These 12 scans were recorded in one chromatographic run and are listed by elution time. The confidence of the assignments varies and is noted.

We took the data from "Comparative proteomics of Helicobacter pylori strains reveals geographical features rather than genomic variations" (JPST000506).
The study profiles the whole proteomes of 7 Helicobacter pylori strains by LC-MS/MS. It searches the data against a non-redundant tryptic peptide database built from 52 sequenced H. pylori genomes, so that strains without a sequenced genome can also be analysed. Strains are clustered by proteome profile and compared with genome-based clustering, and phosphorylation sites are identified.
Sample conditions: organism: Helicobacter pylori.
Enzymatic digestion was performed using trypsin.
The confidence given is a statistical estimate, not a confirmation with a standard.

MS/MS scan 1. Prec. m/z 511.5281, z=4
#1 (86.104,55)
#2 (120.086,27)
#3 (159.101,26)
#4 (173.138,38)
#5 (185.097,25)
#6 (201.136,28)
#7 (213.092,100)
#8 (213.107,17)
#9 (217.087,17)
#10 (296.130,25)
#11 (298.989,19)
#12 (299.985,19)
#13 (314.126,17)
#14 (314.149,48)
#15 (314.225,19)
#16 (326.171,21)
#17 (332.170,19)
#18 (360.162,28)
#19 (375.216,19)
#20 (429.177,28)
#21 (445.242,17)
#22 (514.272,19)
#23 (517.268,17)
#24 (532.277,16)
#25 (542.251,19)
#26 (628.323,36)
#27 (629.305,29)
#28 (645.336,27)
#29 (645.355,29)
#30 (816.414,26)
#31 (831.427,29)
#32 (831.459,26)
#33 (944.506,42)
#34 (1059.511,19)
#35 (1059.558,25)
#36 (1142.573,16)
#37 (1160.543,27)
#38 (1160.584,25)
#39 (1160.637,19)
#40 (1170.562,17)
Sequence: SILPDFIPTDLWNRPMK (high, 90%)
Chemical formula: C95H147N23O25S | Observed mass: 2042.083 Da | Stretches of unproven order: S1-P8, N13-K17
Identified fragments: y5 (645.355); y6 (831.427); y7 (944.506); y8 (1059.558); y9 (1160.584); y4-NH3 (514.272); y5-NH3 (628.323); y9-H2O (1142.573); internal LPD (326.171)

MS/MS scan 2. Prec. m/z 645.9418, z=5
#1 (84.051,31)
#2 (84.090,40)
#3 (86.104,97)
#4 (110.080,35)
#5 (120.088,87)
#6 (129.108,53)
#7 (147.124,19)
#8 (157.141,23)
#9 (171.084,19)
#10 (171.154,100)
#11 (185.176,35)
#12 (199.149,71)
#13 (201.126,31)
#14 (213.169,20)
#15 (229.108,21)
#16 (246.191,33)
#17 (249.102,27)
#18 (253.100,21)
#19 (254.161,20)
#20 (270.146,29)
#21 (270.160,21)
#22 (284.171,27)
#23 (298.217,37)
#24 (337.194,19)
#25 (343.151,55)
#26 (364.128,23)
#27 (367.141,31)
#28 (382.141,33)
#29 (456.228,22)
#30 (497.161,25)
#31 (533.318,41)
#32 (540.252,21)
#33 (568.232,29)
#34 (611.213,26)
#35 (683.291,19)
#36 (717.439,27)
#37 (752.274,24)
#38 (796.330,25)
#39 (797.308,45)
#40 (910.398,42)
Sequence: VVVISVDEHDNIFVDDKPMNLEALSTVVK (low, 60%)
Observed mass: 3224.673 Da
Identified fragments: y7 (717.439); b3 (298.217)

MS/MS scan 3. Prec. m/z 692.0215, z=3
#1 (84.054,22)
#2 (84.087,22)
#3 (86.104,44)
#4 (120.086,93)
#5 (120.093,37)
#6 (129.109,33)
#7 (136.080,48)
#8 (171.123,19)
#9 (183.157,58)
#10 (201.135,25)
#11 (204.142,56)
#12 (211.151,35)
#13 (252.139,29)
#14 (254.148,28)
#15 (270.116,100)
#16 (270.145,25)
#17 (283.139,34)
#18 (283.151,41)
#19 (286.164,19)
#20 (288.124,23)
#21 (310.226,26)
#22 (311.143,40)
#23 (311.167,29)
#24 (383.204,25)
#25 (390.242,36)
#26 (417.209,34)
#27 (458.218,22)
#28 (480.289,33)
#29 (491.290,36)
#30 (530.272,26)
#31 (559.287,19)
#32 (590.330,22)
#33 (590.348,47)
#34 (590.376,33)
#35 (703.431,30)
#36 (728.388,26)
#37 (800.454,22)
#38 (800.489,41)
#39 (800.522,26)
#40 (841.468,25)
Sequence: FYFTPGDLGFEPIVTSVGK (high, 90%)
Chemical formula: C100H144N20O28 | Observed mass: 2073.043 Da | Stretches of unproven order: F1-Y2, T4-E11, S16-K19
Identified fragments: y4 (390.242); y5 (491.290); y6 (590.348); y7 (703.431); y8 (800.489); b2 (311.143); b3 (458.218); a2 (283.139)

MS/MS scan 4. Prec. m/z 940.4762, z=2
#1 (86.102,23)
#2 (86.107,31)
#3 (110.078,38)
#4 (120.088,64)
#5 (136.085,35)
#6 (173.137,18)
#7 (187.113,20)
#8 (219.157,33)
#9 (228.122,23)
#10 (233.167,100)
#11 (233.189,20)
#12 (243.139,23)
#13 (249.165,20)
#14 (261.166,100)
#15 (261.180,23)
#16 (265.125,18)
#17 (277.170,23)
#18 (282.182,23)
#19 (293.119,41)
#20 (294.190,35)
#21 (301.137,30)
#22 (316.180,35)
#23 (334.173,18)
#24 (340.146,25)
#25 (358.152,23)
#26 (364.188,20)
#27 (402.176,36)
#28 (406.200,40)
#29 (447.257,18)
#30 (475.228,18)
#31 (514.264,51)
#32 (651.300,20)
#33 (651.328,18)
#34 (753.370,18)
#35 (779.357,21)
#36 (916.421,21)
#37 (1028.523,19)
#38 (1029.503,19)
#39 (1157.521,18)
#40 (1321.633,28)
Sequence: LFVSLYEIYTHYGFK (high, 90%)
Chemical formula: C94H130N18O23 | Observed mass: 1878.938 Da | Stretches of unproven order: L1-S4, L5-E7, I8-T10, Y12-K15
Identified fragments: y4 (514.264); y5 (651.328); y8 (1028.523); b4 (447.257); y3-NH3 (334.173); a2 (233.167)

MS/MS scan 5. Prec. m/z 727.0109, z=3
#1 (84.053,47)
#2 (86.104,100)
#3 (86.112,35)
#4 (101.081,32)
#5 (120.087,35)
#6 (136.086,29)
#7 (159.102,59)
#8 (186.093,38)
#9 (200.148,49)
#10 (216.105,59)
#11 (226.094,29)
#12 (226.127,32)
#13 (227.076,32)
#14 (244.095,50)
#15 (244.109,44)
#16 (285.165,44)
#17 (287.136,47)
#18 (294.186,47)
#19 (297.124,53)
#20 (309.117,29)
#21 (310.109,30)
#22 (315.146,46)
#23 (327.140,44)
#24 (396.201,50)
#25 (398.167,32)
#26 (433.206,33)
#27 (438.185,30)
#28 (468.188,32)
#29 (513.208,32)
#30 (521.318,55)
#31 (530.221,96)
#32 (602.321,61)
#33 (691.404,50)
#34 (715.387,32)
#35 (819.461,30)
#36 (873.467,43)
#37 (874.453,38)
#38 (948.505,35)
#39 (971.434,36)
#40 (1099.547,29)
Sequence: DQTNAWQNLC(cam)EQGLNLFK (high, 90%)
Chemical formula: C94H143N27O31S | Observed mass: 2178.011 Da | Stretches of unproven order: D1-Q2, T3-A5, W6-C10, G13-L14, N15-L16, F17-K18
Identified fragments: y2 (294.186); y4 (521.318); y6 (691.404); y7 (819.461); y8 (948.505); b2 (244.095); b5 (530.221); y10-H2O²⁺ (602.321); internal TNA (287.136)

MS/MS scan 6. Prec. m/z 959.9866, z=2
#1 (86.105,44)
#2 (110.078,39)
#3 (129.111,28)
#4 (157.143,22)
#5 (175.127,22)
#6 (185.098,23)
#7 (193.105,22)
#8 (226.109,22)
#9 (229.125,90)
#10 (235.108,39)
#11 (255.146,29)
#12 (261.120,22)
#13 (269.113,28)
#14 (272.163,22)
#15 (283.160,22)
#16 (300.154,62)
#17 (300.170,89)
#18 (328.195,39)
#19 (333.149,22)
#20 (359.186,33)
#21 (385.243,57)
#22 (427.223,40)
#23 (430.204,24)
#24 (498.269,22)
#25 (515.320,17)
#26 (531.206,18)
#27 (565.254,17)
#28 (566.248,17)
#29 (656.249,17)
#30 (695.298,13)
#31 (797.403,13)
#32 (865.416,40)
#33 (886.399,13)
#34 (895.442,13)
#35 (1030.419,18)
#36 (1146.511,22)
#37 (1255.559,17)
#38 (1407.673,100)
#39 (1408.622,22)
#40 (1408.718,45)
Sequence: IDAIVPFNALGLEDFER (high, 90%)
Chemical formula: C88H135N21O27 | Observed mass: 1917.959 Da | Stretches of unproven order: I1-A3, I4-V5, P6-L10, G11-L12, D14-R17
Identified fragments: y4 (566.248); y5 (695.298); y7 (865.416); y12 (1407.673); b3 (300.154); a3 (272.163); internal PFNA (430.204); imm(R) (129.111)

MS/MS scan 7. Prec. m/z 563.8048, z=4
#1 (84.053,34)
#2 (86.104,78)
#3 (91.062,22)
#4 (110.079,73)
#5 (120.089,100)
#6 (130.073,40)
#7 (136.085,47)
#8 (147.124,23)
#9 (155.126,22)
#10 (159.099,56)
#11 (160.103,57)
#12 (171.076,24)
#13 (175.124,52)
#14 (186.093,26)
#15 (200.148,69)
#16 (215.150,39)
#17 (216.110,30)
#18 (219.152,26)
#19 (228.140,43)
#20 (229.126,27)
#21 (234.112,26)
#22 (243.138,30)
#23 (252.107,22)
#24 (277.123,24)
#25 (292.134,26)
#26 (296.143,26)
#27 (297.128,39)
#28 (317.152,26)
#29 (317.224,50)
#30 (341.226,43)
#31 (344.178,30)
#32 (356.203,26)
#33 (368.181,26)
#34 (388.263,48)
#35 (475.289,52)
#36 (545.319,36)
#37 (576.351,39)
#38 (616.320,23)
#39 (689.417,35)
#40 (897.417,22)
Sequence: NILELYQNAEFVEITSAGLK (low, 60%)
Observed mass: 2251.190 Da
Identified fragments: y3 (317.224); y4 (388.263); y5 (475.289); y7 (689.417)

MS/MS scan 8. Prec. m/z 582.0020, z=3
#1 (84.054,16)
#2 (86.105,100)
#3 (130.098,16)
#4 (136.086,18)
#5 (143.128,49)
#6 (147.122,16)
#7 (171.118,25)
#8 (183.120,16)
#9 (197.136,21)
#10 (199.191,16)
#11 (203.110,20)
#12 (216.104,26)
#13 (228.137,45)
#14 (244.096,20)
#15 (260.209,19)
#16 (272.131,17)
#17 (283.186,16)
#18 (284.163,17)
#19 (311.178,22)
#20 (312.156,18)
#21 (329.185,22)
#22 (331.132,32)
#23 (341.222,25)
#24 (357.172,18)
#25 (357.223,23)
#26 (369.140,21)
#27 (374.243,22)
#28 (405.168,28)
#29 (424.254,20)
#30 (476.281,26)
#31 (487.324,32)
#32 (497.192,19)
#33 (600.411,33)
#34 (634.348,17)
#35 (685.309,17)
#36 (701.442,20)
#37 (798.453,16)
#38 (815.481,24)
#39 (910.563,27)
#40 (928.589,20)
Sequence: AVTTSDQILNTLLNLK (high, 90%)
Chemical formula: C76H134N20O26 | Observed mass: 1742.984 Da | Stretches of unproven order: A1-I8, L9-T11, N14-K16
Identified fragments: y3 (374.243); y4 (487.324); y5 (600.411); y8 (928.589)

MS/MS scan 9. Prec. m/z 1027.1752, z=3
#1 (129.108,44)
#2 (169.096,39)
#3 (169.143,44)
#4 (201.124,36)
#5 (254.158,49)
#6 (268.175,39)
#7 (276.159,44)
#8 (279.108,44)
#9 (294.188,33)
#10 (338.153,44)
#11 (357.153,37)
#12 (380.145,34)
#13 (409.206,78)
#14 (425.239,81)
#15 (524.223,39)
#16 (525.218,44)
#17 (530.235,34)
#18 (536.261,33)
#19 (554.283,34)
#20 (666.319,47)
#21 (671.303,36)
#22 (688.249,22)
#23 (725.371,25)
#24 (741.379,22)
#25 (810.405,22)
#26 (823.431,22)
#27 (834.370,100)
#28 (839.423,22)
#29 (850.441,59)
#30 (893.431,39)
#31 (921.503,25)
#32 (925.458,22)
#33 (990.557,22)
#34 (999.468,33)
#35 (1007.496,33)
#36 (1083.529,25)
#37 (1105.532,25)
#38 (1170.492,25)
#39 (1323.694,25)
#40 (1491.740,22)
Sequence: QEPAPVVEEKPAVESGTIIASIYFDFDK (low, 60%)
Observed mass: 3078.504 Da
Identified fragments: y3 (409.206); y5 (671.303); y6 (834.370); y9 (1105.532); b8 (850.441); b10²⁺ (554.283); internal PVVE (425.239)

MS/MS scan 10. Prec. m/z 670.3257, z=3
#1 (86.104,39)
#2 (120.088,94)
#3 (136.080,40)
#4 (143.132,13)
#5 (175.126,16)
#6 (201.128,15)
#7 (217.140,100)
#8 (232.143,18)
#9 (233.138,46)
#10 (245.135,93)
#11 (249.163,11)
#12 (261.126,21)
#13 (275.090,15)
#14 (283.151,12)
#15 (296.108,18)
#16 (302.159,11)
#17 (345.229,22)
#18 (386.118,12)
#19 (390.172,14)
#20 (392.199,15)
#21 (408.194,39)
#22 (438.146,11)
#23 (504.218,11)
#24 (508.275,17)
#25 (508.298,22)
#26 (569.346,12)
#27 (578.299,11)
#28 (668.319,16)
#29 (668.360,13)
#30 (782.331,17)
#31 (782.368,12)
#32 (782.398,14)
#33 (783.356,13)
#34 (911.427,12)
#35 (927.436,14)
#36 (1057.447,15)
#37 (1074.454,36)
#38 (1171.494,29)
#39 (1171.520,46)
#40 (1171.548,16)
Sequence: GLFPFYIPYENC(cam)YLGR (high, 90%)
Chemical formula: C97H133N21O24S | Observed mass: 2007.955 Da | Stretches of unproven order: G1-I7, Y9-E10, C12-Y13, G15-R16
Identified fragments: y2 (232.143); y3 (345.229); y5 (668.319); y6 (782.368); y8 (1074.454); y9 (1171.520); y8-NH3 (1057.447); y14-NH3²⁺ (911.427)

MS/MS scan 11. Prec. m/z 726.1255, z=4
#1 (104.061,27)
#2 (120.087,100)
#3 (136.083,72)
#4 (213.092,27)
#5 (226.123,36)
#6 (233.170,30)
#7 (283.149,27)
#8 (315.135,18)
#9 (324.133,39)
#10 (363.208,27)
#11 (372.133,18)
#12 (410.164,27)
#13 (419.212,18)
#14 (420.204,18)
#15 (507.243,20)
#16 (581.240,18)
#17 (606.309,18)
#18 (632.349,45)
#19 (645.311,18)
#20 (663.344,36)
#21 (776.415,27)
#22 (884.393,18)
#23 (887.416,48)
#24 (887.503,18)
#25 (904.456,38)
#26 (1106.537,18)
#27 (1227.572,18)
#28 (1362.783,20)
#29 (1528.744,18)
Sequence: FIEELLGIGFKDPVEYFQLGVSGSEK (low, 60%)
Observed mass: 2900.473 Da
Identified fragments: y4 (420.204); y5 (507.243); y6 (606.309); y7 (663.344); y8 (776.415); y9 (904.456); y7-H2O (645.311)

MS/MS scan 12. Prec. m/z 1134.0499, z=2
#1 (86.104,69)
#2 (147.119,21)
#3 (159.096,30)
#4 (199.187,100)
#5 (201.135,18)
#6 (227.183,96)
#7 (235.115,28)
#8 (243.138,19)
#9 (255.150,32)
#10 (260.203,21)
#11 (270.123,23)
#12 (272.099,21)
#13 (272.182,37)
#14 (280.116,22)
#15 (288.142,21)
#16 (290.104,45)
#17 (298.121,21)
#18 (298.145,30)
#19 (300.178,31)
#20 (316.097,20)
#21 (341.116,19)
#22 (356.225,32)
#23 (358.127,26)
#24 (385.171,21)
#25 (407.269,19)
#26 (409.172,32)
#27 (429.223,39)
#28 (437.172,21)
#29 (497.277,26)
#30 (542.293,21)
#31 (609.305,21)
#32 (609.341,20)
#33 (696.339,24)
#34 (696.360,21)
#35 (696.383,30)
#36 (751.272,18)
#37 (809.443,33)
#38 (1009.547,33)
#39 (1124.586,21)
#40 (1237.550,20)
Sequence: LLEWLNNEMDSLISSDFLK (high, 90%)
Chemical formula: C102H159N23O33S | Observed mass: 2266.085 Da | Stretches of unproven order: L1-W4, L5-M9, S11-L12, S14-D16, F17-K19
Identified fragments: y3 (407.269); y6 (696.360); y7 (809.443); y9 (1009.547); y10 (1124.586); b4 (542.293)